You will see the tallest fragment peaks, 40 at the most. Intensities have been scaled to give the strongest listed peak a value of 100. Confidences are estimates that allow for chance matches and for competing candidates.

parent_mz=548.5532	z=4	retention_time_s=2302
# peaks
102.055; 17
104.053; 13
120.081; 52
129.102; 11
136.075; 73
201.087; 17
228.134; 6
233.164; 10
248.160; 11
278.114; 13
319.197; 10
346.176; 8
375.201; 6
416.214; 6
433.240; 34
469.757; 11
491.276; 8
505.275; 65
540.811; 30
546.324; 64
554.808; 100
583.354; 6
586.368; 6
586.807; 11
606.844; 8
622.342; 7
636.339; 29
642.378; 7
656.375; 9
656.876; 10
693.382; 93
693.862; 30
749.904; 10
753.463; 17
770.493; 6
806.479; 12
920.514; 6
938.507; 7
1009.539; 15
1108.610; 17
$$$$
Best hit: LGDKRPAAEAVYNLFINATK (0.99)
Molecular formula: C99H159N27O29; Explained intensity: 68%; Backbone bonds with an ion: 10 of 19; Protein's organism: Akkermansia muciniphila
What each peak is: imm(E) 102.055; imm(F) 120.081; y1-H2O 129.102; imm(Y) 136.075; int. AE 201.087; int. NL 228.134; y2 248.160; int. YN 278.114; y3 319.197; int. NLF 375.201; y4-NH3 416.214; y4 433.240; b9++ 469.757; b10++ 505.275; y5 546.324; b11++ 554.808; b12++ 636.339; b14++ 749.904; y7 806.479; y8 920.514; b9 938.507; b10 1009.539; b11 1108.610

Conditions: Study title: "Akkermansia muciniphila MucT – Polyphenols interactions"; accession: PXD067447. organism=Akkermansia muciniphila ATCC BAA-835. Conditions of this sample: strain: MucT (ATCC BAA-835); material: cells; medium: basal medium; treatment: vehicle control; time: 21 h. Enzymatic digestion was performed using trypsin. Spectra from Orbitrap Exploris 480, fragmentation method HCD.